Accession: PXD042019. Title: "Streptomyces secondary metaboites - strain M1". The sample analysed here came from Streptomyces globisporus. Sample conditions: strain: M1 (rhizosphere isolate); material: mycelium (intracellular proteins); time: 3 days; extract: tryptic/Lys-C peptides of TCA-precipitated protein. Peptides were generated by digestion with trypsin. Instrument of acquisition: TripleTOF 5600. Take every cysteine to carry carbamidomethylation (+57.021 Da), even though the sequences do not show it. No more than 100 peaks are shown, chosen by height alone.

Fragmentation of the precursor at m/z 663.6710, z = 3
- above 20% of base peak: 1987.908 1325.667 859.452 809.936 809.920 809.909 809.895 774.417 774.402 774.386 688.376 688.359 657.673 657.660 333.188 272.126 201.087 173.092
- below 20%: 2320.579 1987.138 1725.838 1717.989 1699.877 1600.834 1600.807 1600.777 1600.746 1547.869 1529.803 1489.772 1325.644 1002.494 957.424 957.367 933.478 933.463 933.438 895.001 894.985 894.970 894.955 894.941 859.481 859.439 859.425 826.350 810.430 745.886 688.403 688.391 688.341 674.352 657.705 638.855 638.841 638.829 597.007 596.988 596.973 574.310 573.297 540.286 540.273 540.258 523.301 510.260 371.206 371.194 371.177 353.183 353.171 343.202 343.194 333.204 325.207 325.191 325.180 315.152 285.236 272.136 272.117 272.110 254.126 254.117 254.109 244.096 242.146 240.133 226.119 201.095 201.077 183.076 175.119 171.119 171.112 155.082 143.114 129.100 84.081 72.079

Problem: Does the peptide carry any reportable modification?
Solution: None.

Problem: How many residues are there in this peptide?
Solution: A total of 20 residues.

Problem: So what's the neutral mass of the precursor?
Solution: With 1.00728 as the proton mass, (m/z − 1.00728) × 3 = 1987.991 Da.

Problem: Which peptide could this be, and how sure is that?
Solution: EAAVAGDVEKATTAARDASR
Conf.: confident

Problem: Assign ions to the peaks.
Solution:
| m/z | ion |
|---|---|
| 809.91 | y16(2+) |
| 774.39 | y15(2+) |
| 272.13 | b3 |
| 201.09 | b2 |
| 657.67 | prec-H2O(3+) |
| 333.19 | y3 |
| 173.09 | a2 |
| 688.38 | y13(2+) |
| 573.30 | y17(3+) |
| 72.08 | Imm-V |
| 894.97 | y18(2+) |
| 859.44 | y17(2+) |
| 745.89 | y14(2+) |
| 254.12 | b3-H2O |
| 175.12 | y1 |
| 1600.81 | y16-H2O |
| 371.19 | b4 |
| 638.83 | y12(2+) |
| 574.31 | y11(2+) |
| 84.08 | Imm-K-NH3 |
| 1699.88 | y17-H2O |
| 1002.49 | y10-NH3 |
| 183.08 | b2-H2O |
| 353.18 | b4-H2O |
| 510.26 | y10(2+) |